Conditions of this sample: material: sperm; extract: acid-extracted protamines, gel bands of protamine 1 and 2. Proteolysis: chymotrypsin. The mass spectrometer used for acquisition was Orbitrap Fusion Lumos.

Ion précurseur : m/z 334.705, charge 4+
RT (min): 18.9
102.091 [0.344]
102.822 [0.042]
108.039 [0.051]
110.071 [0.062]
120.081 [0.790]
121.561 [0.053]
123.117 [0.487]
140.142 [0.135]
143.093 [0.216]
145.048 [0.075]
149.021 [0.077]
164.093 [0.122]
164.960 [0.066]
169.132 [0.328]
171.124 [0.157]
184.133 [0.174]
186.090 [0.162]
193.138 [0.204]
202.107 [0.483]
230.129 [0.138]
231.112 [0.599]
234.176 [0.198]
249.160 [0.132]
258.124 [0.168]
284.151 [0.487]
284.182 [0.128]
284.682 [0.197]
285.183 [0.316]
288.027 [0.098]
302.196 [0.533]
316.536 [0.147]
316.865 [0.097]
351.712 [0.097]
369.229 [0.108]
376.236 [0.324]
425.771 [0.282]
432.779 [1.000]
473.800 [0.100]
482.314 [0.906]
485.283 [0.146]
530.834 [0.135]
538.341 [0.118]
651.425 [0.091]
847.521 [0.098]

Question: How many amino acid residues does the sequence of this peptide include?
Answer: Residues: 11.

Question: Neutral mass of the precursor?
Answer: The value is 1334.791 Da, the product of (m/z − 1.00728) and 4.

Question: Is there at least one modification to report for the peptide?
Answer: No.

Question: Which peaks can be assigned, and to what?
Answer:
y4: 538.341
y5: 651.425
y7++: 432.779
y8++: 482.314
y9++: 530.834
y7-NH3: 847.521
y8-NH3++: 473.800
b2-H2O: 258.124
imm H: 110.071
imm F: 120.081

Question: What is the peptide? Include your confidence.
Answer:
* QFPVGRIHRLL	99%

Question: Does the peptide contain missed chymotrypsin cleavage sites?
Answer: Number missed: 1, directly after L10.

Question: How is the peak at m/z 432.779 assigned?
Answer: The peak at m/z 432.779 is assigned to y7++, which represents the last 7 residues (GRIHRLL), charge 2+.

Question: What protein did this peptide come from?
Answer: Histone H2A type 1-A (H2AC1, Q96QV6), residues 25 to 35.

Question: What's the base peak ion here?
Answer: m/z 432.779 represents y7++, namely the last 7 residues (GRIHRLL), charge 2+.